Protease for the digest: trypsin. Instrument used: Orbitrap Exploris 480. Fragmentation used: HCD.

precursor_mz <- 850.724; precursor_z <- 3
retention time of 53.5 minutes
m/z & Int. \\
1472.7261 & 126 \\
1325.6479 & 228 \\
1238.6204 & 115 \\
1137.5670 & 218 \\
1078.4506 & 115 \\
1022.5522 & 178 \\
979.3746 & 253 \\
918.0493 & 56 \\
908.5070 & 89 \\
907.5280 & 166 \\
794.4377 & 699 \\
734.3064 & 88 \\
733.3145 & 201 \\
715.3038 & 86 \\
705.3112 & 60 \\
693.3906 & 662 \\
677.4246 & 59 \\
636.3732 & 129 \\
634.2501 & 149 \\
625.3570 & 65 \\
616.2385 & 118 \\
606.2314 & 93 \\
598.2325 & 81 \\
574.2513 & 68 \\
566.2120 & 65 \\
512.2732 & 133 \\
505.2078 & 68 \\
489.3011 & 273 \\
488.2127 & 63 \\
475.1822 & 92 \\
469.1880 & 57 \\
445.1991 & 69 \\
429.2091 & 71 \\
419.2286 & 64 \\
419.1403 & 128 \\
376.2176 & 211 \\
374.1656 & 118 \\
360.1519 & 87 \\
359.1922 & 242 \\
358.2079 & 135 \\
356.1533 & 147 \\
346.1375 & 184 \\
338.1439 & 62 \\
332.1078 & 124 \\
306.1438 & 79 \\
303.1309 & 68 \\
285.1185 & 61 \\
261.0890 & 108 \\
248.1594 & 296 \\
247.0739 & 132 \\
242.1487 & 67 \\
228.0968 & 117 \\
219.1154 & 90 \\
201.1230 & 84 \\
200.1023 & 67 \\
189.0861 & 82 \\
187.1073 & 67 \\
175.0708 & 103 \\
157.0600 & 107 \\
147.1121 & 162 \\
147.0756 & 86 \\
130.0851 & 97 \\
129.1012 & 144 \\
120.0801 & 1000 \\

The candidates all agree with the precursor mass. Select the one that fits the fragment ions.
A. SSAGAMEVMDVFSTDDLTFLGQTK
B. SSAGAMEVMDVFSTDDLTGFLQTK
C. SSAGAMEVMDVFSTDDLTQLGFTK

The answer is B.

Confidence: 99%
Assignments: immonium F (120.0801), y7 (794.4377), y6 (693.3906), y2 (248.1594), y4 (489.3011), b10 (979.3746), y3-NH3 (359.1922), y12 (1325.6479), y10 (1137.5670), y3 (376.2176), b8 (733.3145), y9 (1022.5522), y8 (907.5280), y1 (147.1121), b7 (634.2501), b5-H2O (356.1533), y1-H2O (129.1012), y3-H2O (358.2079), int(MD) (247.0739), y5 (636.3732), int(STDD) (419.1403), y13 (1472.7261), int(TDD) (332.1078), b5 (374.1656), b7-H2O (616.2385), b3-H2O (228.0968), b11 (1078.4506), y11 (1238.6204), int(ME) (261.0890), b2-H2O (157.0600), b2 (175.0708), y1-NH3 (130.0851), int(EVMD) (475.1822), b8-H2O (715.3038), a2 (147.0756), int(ST) (189.0861), int(TGF) (306.1438), b6 (505.2078), b4 (303.1309), int(LQ) (242.1487), int(AGA) (200.1023), int(LTGF) (419.2286), b4-H2O (285.1185)